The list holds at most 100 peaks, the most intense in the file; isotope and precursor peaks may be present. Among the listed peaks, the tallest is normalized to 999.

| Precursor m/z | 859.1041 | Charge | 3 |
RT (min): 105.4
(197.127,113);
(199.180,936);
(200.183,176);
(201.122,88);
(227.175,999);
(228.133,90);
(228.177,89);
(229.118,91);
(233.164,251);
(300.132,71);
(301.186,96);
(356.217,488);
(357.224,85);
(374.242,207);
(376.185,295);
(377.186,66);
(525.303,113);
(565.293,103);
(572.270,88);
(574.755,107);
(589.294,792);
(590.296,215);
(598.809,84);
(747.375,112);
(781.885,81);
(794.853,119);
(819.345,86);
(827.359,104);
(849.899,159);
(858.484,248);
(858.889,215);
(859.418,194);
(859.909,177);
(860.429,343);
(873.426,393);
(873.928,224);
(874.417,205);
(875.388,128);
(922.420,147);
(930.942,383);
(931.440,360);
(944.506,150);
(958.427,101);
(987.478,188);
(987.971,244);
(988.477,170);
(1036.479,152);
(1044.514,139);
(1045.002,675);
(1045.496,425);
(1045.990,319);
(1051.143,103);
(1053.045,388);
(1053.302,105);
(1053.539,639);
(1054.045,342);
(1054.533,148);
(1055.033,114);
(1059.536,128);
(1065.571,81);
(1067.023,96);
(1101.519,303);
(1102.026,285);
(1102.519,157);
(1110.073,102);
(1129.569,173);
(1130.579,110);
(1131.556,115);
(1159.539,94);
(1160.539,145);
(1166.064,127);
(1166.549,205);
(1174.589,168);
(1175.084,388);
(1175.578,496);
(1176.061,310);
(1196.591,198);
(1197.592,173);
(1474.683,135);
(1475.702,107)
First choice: LIFLDIDGTIYDHDKNIPESTR (very high, 99%)
Modified residues: none | Molecular formula: C115H179N29O38 | Error: -2.4 ppm | Backbone bonds with an ion: 11 of 21 | From protein: Hydrolase (BATR1942_05040, A0ABN3ZAX2) | Protein positions: 5-26 | Observed mass: 2574.290 Da | Residues the ladder does not order: G8-I10, Y11-D12, K15-I17, P18-R22
Interpreted peaks:
- 227.175: b2
- 199.180: a2
- 589.294: y5
- 1045.002: y18 2+
- 1175.578: y20 2+ iso1
- 1045.496: y18 2+ iso1
- 873.426: y15 2+
- 1175.084: y20 2+
- 930.942: y16 2+
- 931.440: y16 2+ iso1
- 1045.990: y18 2+ iso2
- 1101.519: y19 2+
- 376.185: int(FLD)
- 1102.026: y19 2+ iso1
- 987.971: y17 2+ iso1
- 873.928: y15 2+ iso1
- 590.296: y5 iso1
- 374.242: b3
- 1166.549: y20-NH3 2+
- 1196.591: y10
- 987.478: y17 2+
- 200.183: a2 iso1
- 1197.592: y10 iso1
- 988.477: y17 2+ iso2
- 1102.519: y19 2+ iso2
- 1036.479: y18-NH3 2+
- 944.506: y8
- 922.420: y16-NH3 2+
- 1474.683: y12
- 1059.536: y9
- 1166.064: y20-H2O 2+
- 229.118: int(LD)
- 228.133: int(NI)
- 228.177: b2 iso1
- 201.122: int(LD-CO)
- 572.270: y5-NH3
- 598.809: y10 2+
- 377.186: int(FLD) iso1

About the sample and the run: This one is from Bacillus atrophaeus ATCC 9372. Recorded for this sample: strain: ATCC 9372; material: spores; extract: SDS-PAGE single band, trypsin digest. The digestion used trypsin. Acquired on Q Exactive HF.